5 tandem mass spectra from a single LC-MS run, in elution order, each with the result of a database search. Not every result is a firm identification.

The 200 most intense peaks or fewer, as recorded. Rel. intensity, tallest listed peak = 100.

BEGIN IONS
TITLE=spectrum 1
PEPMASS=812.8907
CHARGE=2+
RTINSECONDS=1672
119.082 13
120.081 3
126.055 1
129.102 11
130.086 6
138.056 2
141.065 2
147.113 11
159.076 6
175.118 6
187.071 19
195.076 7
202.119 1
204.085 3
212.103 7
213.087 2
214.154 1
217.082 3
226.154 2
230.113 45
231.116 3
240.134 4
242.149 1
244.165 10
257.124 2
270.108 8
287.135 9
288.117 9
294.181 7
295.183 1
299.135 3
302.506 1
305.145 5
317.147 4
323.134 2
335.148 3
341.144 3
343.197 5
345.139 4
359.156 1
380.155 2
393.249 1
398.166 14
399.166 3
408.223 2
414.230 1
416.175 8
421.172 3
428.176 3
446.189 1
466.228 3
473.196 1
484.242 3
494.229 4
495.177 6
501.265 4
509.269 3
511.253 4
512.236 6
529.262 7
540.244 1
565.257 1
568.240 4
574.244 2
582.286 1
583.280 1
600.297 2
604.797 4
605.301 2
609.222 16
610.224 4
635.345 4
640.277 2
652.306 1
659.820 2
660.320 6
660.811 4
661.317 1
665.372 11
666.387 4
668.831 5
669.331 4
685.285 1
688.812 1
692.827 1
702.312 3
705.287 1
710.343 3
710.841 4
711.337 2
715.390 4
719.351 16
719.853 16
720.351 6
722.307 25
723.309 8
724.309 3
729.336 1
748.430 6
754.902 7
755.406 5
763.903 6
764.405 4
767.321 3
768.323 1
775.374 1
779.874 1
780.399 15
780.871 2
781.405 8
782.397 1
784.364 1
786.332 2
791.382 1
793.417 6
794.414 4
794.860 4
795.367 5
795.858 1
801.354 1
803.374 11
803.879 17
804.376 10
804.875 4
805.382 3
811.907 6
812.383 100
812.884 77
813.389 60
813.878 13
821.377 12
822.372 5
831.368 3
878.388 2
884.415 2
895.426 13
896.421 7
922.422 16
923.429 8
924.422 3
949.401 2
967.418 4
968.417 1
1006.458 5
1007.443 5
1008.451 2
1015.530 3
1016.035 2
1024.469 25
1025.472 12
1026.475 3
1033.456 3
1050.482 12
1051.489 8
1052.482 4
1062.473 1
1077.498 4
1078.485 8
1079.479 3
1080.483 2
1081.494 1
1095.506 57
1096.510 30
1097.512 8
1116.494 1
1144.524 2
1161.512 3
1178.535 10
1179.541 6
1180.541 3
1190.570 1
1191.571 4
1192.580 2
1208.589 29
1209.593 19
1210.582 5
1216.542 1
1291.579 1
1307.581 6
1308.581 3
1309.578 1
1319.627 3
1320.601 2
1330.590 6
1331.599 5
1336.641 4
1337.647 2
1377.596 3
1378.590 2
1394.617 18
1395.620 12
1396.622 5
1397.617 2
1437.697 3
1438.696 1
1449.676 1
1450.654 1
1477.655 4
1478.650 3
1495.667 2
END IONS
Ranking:
* GETQLAEDDRTNFK at M+1	99%
Modifications: none
Chemical formula: C67H106N20O27
Annotation:
ion	m/z
immonium F	120.08
y1-H2O	129.10
y1-NH3	130.09
y1	147.11
a2	159.08
b2	187.07
int TQ-CO	202.12
int TQ-H2O	212.10
int QL-CO	214.15
int TQ	230.11
int TQ iso1	231.12
int QL	242.15
b3-H2O	270.11
b3	288.12
y2	294.18
y2 iso1	295.18
int ETQ-H2O	341.14
int TQL	343.20
int ETQ	359.16
b4-H2O	398.17
b4-H2O iso1	399.17
y3	408.22
b4	416.18
a5	501.27
y4	509.27
b5-H2O	511.25
b5-NH3	512.24
b5	529.26
b6-H2O	582.29
b6	600.30
y10++	604.80
y10++ iso1	605.30
y11-H2O++	659.82
y11-NH3++	660.32
y5	665.37
y11++	668.83
y11++ iso1	669.33
y12-H2O++	710.34
y12-NH3++	710.84
y12-NH3++ iso1	711.34
y12++	719.35
y12++ iso1	719.85
y12++ iso2	720.35
b7	729.34
y6	780.40
y6 iso1	781.41
parent-H2O++	803.37
parent-NH3++	803.88
parent-NH3++ iso1	804.38
parent-NH3++ iso2	804.88
parent-NH3++ iso3	805.38
parent++	812.38
parent++ iso1	812.88
parent++ iso2	813.39
y7	895.43
y8-H2O	1006.46
y8-NH3	1007.44
y8-NH3 iso1	1008.45
y8	1024.47
y8 iso1	1025.47
y8 iso2	1026.48
y9-H2O	1077.50
y9-NH3	1078.49
y9-NH3 iso1	1079.48
y9-NH3 iso2	1080.48
y9-NH3 iso3	1081.49
y9	1095.51
y9 iso1	1096.51
y9 iso2	1097.51
y10-H2O	1190.57
y10-NH3	1191.57
y10-NH3 iso1	1192.58
y10	1208.59
y10 iso1	1209.59
b11	1216.54
y11-NH3	1319.63
b12	1330.59
b12 iso1	1331.60
y11	1336.64
y11 iso1	1337.65
y12	1437.70
y12 iso1	1438.70
b13	1477.66
b13 iso1	1478.65

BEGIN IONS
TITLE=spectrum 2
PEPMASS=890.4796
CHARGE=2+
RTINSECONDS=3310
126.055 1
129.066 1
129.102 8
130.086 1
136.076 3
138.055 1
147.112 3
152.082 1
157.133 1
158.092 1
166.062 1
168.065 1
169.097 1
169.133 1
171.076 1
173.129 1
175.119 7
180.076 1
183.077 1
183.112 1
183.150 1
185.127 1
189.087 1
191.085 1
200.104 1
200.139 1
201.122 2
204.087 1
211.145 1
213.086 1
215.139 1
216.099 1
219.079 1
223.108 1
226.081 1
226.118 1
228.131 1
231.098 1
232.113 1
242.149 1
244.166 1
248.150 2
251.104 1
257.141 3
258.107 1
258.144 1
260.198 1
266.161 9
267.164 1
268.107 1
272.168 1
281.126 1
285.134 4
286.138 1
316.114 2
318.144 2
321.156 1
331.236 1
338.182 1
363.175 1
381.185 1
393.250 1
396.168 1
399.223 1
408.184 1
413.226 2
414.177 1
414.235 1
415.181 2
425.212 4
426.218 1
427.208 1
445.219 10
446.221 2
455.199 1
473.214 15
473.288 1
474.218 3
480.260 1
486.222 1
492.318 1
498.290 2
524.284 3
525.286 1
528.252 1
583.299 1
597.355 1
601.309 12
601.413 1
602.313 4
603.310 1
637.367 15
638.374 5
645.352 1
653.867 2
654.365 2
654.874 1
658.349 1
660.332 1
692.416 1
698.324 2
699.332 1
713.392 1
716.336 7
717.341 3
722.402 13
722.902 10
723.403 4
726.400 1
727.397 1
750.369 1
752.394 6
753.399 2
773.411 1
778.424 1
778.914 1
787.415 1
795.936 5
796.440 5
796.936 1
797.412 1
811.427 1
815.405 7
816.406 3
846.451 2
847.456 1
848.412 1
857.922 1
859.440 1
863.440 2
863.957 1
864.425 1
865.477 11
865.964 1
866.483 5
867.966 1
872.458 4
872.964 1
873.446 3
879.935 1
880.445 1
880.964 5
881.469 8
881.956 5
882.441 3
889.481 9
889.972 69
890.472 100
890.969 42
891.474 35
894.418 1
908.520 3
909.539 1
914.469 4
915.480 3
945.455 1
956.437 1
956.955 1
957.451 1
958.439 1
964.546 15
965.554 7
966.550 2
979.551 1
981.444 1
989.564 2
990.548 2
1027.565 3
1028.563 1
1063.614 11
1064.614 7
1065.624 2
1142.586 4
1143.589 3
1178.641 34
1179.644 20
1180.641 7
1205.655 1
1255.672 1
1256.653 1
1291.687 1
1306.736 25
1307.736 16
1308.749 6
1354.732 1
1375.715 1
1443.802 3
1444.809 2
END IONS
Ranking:
* STFHKDVVIDIVSYR at M+1	99%
Modifications: none
Chemical formula: C81H127N21O24
Annotation:
ion	m/z
immonium Y	136.08
y1-NH3	158.09
b2-H2O	171.08
y1	175.12
b2	189.09
int SY-CO	223.11
int SY	251.10
int FH-CO	257.14
int FH-CO iso1	258.14
int HK	266.16
int HK iso1	267.16
int FH	285.13
int FH iso1	286.14
b3-H2O	318.14
y2-NH3	321.16
y2	338.18
int HKD	381.19
y3-NH3	408.18
int FHK	413.23
y3	425.21
y3 iso1	426.22
a4	445.22
a4 iso1	446.22
b4-H2O	455.20
b4	473.21
b4 iso1	474.22
int HKDV	480.26
y4	524.28
y4 iso1	525.29
b5-H2O	583.30
b5	601.31
b5 iso1	602.31
y5	637.37
y5 iso1	638.37
y11-NH3++	645.35
y11++	653.87
y11++ iso1	654.37
b6-H2O	698.32
b6-H2O iso1	699.33
y12-H2O++	713.39
b6	716.34
b6 iso1	717.34
y12++	722.40
y12++ iso1	722.90
y12++ iso2	723.40
y6	752.39
y6 iso1	753.40
y13-NH3++	787.42
y13++	795.94
y13++ iso1	796.44
y13++ iso2	796.94
b7	815.41
b7 iso1	816.41
y14++	846.45
y7	865.48
y7 iso1	866.48
parent-H2O++	880.96
parent-NH3++	881.47
parent++	889.97
parent++ iso1	890.47
parent++ iso2	890.97
parent++ iso3	891.47
b8	914.47
b8 iso1	915.48
y8	964.55
y8 iso1	965.55
y8 iso2	966.55
b9	1027.57
b9 iso1	1028.56
y9	1063.61
y9 iso1	1064.61
y9 iso2	1065.62
b10	1142.59
b10 iso1	1143.59
y10	1178.64
y10 iso1	1179.64
y10 iso2	1180.64
b11	1255.67
y11	1306.74
y11 iso1	1307.74
y11 iso2	1308.75
b12	1354.73
y12	1443.80
y12 iso1	1444.81

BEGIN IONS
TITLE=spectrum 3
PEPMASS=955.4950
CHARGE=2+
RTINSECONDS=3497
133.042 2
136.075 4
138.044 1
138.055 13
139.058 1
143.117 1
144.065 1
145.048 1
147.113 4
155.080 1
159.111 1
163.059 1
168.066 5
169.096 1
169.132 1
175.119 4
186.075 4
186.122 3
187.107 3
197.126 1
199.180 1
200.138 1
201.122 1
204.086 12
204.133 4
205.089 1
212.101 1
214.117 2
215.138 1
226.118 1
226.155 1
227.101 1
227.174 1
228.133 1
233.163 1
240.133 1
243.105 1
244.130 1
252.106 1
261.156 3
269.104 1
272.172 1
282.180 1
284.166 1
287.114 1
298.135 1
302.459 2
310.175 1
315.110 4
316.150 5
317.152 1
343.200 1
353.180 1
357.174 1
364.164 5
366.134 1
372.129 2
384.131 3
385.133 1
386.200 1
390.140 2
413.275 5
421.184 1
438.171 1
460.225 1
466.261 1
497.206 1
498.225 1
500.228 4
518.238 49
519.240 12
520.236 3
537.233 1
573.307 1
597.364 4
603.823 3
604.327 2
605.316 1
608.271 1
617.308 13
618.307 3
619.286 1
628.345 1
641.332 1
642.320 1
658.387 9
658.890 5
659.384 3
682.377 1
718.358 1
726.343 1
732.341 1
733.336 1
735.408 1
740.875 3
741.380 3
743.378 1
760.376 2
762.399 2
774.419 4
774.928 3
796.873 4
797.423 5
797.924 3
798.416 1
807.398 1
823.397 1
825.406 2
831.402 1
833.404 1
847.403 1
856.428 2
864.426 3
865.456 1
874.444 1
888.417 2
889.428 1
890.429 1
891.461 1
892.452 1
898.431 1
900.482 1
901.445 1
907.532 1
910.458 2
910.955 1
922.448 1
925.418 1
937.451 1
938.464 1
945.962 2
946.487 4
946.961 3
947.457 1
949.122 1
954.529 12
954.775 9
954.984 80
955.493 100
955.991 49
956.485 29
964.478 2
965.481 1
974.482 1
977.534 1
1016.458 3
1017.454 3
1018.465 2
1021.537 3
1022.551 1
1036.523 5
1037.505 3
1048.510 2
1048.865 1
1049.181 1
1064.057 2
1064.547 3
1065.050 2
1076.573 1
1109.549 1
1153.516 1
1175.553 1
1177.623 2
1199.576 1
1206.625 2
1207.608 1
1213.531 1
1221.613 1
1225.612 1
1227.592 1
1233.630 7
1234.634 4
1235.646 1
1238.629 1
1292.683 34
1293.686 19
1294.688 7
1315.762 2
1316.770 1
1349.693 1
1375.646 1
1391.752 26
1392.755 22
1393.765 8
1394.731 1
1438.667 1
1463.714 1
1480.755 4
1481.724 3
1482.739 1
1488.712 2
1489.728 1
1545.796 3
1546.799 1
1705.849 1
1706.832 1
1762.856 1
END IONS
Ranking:
* SVEIPRPIEGVDVPGC[Carbamidomethyl]GK at M+1	99%
Modifications: carbamidomethylation on C16
Chemical formula: C82H137N23O27S
Annotation:
ion	m/z
immonium C(cam)	133.04
y1	147.11
int PG	155.08
a2	159.11
b2-H2O	169.10
int VP-CO	169.13
y2-H2O	186.12
b2	187.11
int VP	197.13
y2	204.13
b3-H2O	298.14
int PGC[Carbamidomethyl]	315.11
b3	316.15
b3 iso1	317.15
y3	364.16
y4	421.18
y10-H2O++	500.23
y5	518.24
y5 iso1	519.24
y6	617.31
y6 iso1	618.31
b6	682.38
y7	732.34
y14++	740.88
y14++ iso1	741.38
y15++	797.42
y15++ iso1	797.92
y8	831.40
y9	888.42
y9 iso1	889.43
y9 iso2	890.43
parent-NH3++	946.49
y12	1227.59
b12	1292.68
b12 iso1	1293.69
b12 iso2	1294.69
b13	1391.75
b13 iso1	1392.76
b13 iso2	1393.77
y14-NH3	1463.71
y14	1480.76
b16	1705.85
b17	1762.86

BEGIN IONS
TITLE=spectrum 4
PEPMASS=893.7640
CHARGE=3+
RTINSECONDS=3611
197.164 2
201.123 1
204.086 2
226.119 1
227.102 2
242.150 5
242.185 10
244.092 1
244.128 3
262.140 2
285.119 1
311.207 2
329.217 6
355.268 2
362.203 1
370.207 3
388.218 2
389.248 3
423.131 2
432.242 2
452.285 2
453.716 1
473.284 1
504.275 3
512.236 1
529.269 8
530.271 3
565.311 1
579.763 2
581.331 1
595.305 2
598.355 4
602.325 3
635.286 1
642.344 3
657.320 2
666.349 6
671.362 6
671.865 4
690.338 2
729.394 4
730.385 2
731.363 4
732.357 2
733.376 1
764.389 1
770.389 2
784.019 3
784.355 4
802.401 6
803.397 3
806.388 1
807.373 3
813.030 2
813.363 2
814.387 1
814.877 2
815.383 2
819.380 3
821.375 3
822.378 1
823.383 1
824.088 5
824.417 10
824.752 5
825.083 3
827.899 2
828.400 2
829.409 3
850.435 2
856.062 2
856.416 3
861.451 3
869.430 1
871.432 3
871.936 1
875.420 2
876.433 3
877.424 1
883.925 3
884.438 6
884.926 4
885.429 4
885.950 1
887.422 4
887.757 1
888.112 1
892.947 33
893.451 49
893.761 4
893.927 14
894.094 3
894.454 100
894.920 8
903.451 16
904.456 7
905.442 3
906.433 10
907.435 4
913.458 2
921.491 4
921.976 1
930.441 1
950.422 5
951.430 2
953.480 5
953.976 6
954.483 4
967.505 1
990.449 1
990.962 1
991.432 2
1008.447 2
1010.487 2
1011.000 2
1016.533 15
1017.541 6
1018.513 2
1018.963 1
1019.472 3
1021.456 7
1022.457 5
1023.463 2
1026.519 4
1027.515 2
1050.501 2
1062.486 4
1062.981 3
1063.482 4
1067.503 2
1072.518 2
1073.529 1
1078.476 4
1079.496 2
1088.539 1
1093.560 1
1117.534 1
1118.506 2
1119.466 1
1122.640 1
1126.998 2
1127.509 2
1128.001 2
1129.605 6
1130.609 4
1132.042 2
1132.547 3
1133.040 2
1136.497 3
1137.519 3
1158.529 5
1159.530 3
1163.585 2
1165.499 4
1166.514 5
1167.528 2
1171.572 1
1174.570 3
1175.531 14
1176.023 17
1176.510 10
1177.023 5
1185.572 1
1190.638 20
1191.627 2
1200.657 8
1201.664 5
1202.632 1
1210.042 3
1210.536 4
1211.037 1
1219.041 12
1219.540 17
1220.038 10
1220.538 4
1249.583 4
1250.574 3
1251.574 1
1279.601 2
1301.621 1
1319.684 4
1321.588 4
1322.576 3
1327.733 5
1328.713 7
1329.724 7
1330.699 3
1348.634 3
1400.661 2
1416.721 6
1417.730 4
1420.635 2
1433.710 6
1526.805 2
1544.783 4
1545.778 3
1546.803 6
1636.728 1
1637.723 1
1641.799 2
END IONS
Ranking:
* ASSGIEN[Deamidated]NPVVFYHLM[Oxidation]PGSTAQTNK	30%
* KGNGTLNNGGLGTTDLSGDPEDYINR at M+1	15%
* ASSGIENNPVVFYHLM[Oxidation]PGSTAQTNK at M+1	15%
* ASSGIENN[Deamidated]PVVFYHLM[Oxidation]PGSTAQTNK	10%
Annotation for the leading candidate:
ion	m/z
y2-NH3	244.13
b4-H2O	285.12
y3	362.20
y7-H2O	731.36
y13++	732.36
y8	806.39
parent+++	893.76
parent+++ iso1	894.09
y9	903.45
y9 iso1	904.46
y17++	953.48
y17++ iso1	953.98
y17++ iso2	954.48
y18++	1010.49
y10	1050.50
y11	1163.59
b23++	1210.04
b23++ iso1	1210.54
b23++ iso2	1211.04

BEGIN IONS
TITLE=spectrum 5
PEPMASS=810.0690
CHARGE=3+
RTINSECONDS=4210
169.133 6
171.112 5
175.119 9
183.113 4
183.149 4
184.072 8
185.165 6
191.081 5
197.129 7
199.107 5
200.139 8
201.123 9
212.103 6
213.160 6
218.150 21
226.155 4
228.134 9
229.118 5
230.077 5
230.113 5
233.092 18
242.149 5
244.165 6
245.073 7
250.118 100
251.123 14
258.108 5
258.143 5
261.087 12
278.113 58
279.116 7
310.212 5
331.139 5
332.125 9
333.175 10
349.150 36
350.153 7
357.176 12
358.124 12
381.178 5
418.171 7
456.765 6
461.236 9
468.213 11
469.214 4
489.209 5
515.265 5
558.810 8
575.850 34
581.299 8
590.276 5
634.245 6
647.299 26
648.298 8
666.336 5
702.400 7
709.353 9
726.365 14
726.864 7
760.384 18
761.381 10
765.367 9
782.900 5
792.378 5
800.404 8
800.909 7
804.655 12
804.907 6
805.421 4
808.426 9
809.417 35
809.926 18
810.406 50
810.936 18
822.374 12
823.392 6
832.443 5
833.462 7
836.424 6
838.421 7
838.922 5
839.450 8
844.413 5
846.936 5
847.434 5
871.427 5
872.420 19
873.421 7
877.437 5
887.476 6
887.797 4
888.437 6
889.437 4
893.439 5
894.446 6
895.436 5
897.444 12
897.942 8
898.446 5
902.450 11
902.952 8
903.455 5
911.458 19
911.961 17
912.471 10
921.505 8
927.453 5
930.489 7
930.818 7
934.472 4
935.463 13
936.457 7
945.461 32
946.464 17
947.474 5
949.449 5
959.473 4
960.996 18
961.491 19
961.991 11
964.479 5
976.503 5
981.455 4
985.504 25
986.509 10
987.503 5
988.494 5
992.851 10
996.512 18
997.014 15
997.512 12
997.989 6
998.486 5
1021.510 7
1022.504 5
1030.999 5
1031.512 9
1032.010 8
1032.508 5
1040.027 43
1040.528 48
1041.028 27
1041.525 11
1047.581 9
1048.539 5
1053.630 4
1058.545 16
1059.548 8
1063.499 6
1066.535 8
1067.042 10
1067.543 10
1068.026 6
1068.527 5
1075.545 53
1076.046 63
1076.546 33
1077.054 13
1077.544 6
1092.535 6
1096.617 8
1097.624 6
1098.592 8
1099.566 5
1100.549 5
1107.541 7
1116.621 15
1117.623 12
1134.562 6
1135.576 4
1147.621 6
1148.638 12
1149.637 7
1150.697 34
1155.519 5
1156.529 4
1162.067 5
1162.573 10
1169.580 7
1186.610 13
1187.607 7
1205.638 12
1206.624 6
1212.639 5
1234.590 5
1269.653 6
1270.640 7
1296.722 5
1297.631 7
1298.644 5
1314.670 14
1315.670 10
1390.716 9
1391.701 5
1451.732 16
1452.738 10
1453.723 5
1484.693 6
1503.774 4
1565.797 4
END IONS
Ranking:
* NYASAVEQLHQQLGQLGEQDAK at M+1	99%
Modifications: none
Chemical formula: C103H163N31O37
Annotation:
ion	m/z
int AV	171.11
y2-H2O	200.14
y2-NH3	201.12
int ASA-H2O	212.10
y2	218.15
int VE	229.12
int ASA	230.11
int QL	242.15
a2	250.12
a2 iso1	251.12
int EQ	258.11
int SAV	258.14
b2-NH3	261.09
b2	278.11
b2 iso1	279.12
b3-H2O	331.14
b3-NH3	332.13
y3	333.18
b3	349.15
b3 iso1	350.15
int VEQ	357.18
b4-H2O	418.17
y4	461.24
b5-H2O	489.21
y5	590.28
y6	647.30
y6 iso1	648.30
y13++	726.37
y13++ iso1	726.86
y7	760.38
y7 iso1	761.38
y14++	782.90
y15-NH3++	838.42
y15-NH3++ iso1	838.92
y15++	846.94
y15++ iso1	847.43
y8	888.44
y8 iso1	889.44
y16-H2O++	902.45
y16-H2O++ iso1	902.95
y16-H2O++ iso2	903.46
y16++	911.46
y16++ iso1	911.96
y16++ iso2	912.47
y9-H2O	927.45
y9	945.46
y9 iso1	946.46
y9 iso2	947.47
y17++	961.00
y17++ iso1	961.49
y17++ iso2	961.99
y18++	996.51
y18++ iso1	997.01
y18++ iso2	997.51
y19-NH3++	1031.51
y19-NH3++ iso1	1032.01
y19-NH3++ iso2	1032.51
y19++	1040.03
y19++ iso1	1040.53
y19++ iso2	1041.03
y19++ iso3	1041.53
y10	1058.55
y10 iso1	1059.55
y20-H2O++	1066.54
y20-H2O++ iso1	1067.04
y20-H2O++ iso2	1067.54
y20++	1075.55
y20++ iso1	1076.05
y20++ iso2	1076.55
y20++ iso3	1077.05
y11-NH3	1169.58
y11	1186.61
y11 iso1	1187.61
y12-NH3	1297.63
y12-NH3 iso1	1298.64
y12	1314.67
y12 iso1	1315.67
y13	1451.73
y13 iso1	1452.74

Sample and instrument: The sample originates from Nasonia vitripennis. Proteins were digested with trypsin. The spectra were recorded on Q Exactive HF.